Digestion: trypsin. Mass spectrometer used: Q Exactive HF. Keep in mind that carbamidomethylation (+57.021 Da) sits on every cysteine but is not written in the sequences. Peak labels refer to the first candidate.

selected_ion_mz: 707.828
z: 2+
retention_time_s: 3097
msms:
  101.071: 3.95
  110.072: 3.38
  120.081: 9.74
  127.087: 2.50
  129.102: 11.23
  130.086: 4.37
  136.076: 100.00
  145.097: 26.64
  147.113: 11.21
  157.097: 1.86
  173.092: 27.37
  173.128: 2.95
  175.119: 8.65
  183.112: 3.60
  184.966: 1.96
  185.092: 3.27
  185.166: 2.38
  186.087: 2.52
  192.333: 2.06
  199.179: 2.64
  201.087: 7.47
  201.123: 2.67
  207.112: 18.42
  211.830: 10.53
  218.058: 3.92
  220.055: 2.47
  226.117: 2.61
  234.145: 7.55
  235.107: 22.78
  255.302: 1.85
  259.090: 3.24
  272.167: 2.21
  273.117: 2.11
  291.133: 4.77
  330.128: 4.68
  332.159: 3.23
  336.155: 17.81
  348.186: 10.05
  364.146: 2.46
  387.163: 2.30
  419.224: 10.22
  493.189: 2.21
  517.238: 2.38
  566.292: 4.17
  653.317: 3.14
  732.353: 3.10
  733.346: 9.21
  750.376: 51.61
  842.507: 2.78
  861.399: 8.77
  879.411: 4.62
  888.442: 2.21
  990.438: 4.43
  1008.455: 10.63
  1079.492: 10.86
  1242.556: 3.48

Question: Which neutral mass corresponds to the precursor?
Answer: 1413.641 Da, which is the difference m/z − 1.00728 multiplied by 2.

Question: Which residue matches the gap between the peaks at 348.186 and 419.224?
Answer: It works out to 71.038, which fits alanine (A) (residue mass 71.037).

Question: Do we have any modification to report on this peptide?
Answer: No, none.

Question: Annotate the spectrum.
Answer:
- 147.113: y1 +K
- 234.145: y2 +S
- 348.186: y3 +N
- 419.224: y4 +A
- 566.292: y5 +F
- 653.317: y6 +S
- 750.376: y7 +P
- 879.411: y8 +E
- 1008.455: y9 +E
- 1079.492: y10 +A
- 1242.556: y11 +Y
- 173.092: b2 +TA
- 336.155: b3 +Y
- 129.102: y1-18
- 130.086: y1-17
- 732.353: y7-18
- 733.346: y7-17
- 861.399: y8-18
- 990.438: y9-18
- 145.097: a2
- 157.097: internal PS-28
- 185.092: internal PS
- 186.087: internal AN
- 201.087: internal AE
- 207.112: internal AY-28
- 235.107: internal AY
- 259.090: internal EE
- 273.117: internal ANS
- 330.128: internal AEE
- 332.159: internal PSF
- 364.146: internal YAE
- 493.189: internal YAEE
- 517.238: internal PSFAN
- 120.081: imm F
- 136.076: imm Y

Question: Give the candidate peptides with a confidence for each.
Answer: {"TAYAEEPSFANSK": "almost certain"}

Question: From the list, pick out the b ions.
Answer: b2 and b3.

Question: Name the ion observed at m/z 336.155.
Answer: m/z 336.155 corresponds to b3, i.e. the first 3 residues (TAY), charge 1+.

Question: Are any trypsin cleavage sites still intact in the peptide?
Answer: None were missed.